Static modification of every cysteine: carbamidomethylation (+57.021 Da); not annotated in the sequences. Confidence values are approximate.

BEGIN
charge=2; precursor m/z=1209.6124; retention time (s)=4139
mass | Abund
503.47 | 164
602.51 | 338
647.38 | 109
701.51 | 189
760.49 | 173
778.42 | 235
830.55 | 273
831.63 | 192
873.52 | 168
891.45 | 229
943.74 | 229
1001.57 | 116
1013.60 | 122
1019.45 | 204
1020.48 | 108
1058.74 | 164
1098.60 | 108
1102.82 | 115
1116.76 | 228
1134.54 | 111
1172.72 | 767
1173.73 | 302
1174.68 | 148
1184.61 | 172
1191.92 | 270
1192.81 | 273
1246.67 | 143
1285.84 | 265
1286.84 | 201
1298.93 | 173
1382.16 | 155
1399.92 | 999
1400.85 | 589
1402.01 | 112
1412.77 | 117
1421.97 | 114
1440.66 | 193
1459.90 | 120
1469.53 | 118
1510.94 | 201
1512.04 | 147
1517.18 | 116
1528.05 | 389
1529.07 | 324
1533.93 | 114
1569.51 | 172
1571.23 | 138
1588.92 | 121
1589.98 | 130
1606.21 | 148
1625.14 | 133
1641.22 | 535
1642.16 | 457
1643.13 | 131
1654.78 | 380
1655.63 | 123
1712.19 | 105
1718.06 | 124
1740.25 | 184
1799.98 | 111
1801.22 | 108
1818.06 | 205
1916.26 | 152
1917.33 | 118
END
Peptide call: EADFSDILQNLNDLEVVQEVK 90%
Modified residues: none; Formula: C105H168N26O39; Calculated monoisotopic mass: 2417.1962 Da; Mass error: +5.8 ppm; Intensity explained: 62%; Protein match: Homoserine dehydrogenase (hom, P19582); Location: 402-422; Species: Bacillus subtilis; Measured neutral mass: 2417.210 Da; Peptide ends: one end was not made by the enzyme; Order not shown by the fragments: E1-I7, Q18-K21
Assignments: 503.47: y4 | 602.51: y5 | 647.38: b6-18 | 701.51: y6 | 760.49: b7-18 | 778.42: b7 | 830.55: y7 | 873.52: b8-18 | 891.45: b8 | 943.74: y8 | 1001.57: b9-18 | 1019.45: b9 | 1020.48: b9 M+1 | 1058.74: y9 | 1172.72: y10 | 1173.73: y10 M+1 | 1246.67: b11 | 1285.84: y11 | 1286.84: y11 M+1 | 1399.92: y12 | 1400.85: y12 M+1 | 1510.94: y13-17 | 1512.04: y13-17 M+1 | 1528.05: y13 | 1529.07: y13 M+1 | 1588.92: b14 | 1589.98: b14 M+1 | 1641.22: y14 | 1642.16: y14 M+1 | 1718.06: b15 | 1799.98: b16-17

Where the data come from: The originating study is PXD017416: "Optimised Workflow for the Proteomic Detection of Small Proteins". The sample material stems from Bacillus subtilis subsp. subtilis str. 168. Sample conditions: strain: 168 trp+; material: cells (intracellular proteins); extract: Lys-C digest; method: LTQ Orbitrap Elite, CID. The experiment used CID for fragmentation. The fragment scans are low resolution (about ±0.5 m/z).